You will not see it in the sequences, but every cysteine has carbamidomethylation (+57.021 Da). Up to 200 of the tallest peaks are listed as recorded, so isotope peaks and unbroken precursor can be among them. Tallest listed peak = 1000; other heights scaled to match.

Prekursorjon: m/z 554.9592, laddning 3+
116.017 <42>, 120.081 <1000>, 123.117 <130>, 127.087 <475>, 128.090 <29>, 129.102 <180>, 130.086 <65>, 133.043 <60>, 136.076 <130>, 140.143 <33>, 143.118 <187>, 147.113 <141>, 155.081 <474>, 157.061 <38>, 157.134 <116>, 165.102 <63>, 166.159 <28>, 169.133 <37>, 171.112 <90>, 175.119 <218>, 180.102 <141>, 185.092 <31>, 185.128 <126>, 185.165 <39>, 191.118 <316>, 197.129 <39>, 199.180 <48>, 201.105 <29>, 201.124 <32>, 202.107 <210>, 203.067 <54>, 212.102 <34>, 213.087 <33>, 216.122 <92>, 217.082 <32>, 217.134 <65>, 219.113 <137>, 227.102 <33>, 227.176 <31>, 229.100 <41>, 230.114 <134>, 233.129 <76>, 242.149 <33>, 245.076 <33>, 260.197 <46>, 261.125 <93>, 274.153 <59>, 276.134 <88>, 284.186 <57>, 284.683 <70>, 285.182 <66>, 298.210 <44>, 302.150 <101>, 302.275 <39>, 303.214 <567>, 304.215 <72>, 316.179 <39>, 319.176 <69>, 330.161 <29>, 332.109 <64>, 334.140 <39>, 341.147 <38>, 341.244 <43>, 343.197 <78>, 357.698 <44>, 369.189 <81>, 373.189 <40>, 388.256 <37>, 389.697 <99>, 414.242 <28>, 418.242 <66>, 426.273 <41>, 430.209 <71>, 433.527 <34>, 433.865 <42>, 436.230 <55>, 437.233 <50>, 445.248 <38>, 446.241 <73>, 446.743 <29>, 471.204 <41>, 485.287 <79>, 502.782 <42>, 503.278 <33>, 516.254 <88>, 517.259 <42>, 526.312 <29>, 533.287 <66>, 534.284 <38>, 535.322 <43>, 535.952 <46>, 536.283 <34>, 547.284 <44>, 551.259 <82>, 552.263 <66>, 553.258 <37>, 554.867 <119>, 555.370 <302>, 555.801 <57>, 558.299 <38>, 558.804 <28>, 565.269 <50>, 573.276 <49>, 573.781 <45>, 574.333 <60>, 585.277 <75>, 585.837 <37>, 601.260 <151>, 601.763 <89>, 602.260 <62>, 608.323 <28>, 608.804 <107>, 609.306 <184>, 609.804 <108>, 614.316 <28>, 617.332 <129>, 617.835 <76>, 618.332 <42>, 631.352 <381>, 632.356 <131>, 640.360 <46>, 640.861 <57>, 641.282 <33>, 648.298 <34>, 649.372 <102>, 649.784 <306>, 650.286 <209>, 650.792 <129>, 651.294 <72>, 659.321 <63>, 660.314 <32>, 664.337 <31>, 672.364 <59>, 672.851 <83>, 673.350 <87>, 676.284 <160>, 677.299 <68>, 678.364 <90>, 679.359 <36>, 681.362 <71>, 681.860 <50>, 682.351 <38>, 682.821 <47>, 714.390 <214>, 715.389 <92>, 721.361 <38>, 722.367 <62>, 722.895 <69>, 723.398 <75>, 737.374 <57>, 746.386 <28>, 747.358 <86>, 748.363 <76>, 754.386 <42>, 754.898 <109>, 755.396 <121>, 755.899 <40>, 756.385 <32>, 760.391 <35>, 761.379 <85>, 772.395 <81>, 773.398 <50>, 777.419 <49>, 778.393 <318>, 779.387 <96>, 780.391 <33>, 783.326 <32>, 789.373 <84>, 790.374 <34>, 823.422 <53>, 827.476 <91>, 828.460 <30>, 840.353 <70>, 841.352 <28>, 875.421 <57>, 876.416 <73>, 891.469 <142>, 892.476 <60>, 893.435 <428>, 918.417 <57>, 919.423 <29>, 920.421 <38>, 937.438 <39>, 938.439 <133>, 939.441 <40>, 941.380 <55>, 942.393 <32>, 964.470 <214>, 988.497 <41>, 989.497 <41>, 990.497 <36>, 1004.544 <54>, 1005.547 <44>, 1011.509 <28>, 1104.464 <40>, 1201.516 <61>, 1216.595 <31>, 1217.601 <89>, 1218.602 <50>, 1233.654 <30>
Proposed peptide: GPFQTQLLM[Oxidation]GGVDKR (99%)
Chemical formula: C72H119N21O22S | Theoretical neutral mass: 1661.8559 Da | Precursor mass error: -0.1 ppm | Explained intensity: 39% | Cleavages seen: 12 of 14 | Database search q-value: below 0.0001 | Source protein: Proteasome subunit beta (Esi_0014_0173, D8LF06) | Protein's organism: Ectocarpus siliculosus | Precursor neutral mass: 1661.856 Da | Stretches of unproven order: T5-Q6, G11-V12
Identified fragments:
y1 175.119
y2 303.214
y3 418.242
y5 574.333
y6 631.352
y6²⁺ 316.179
y7 778.393
y7²⁺ 389.697
y8 891.469
y8²⁺ 446.241
y9 1004.544
y9²⁺ 502.782
y11 1233.654
y11²⁺ 617.332
y12²⁺ 681.362
y13²⁺ 754.898
y14³⁺ 535.952
b2 155.081
b3 302.150
b4 430.209
b6 659.321
b7 772.395
y6-NH3 614.316
y7-CH4SO 714.390
y7-CH4SO²⁺ 357.698
y8-CH4SO 827.476
y8-CH4SO²⁺ 414.242
y10-NH3²⁺ 558.299
y11-H2O²⁺ 608.323
y12-H2O²⁺ 672.364
y12-NH3²⁺ 672.851
y13-CH4SO²⁺ 722.895
y13-NH3²⁺ 746.386
b7-H2O 754.386
a2 127.087
a3 274.153
internal TQL 343.197
internal PFQ 373.189
imm. F 120.081
a2 iso1 128.090
y2 iso1 304.215
y8²⁺ iso1 446.743
y14³⁺ iso1 536.283
y10-NH3²⁺ iso1 558.804
y11²⁺ iso1 617.835
y11²⁺ iso2 618.332
y6 iso1 632.356
y12-NH3²⁺ iso1 673.350
y12²⁺ iso1 681.860
y7-CH4SO iso1 715.389
y13-CH4SO²⁺ iso1 723.398
y13²⁺ iso1 755.396
y13²⁺ iso2 755.899
b7 iso1 773.398
y8 iso1 892.476
y9 iso1 1005.547
Looks chimeric with: IALM[Oxidation]PMLQAEEDRK/3 at m/z 554.29, with y1 147.113, b2 185.128, b3 298.210, b4 445.248, y4 547.284, y6 747.358, y7 875.421, y10 1216.595

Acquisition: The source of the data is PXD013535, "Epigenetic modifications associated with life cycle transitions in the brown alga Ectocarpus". The sample derives from Ectocarpus siliculosus. The sample: strain: Ec32; material: histones from isolated nuclei; extract: acid-extracted histones, SDS-PAGE gel band, protease digest. Digestion: trypsin. The measurements used Q Exactive HF-X as the mass spectrometer and HCD for fragmentation.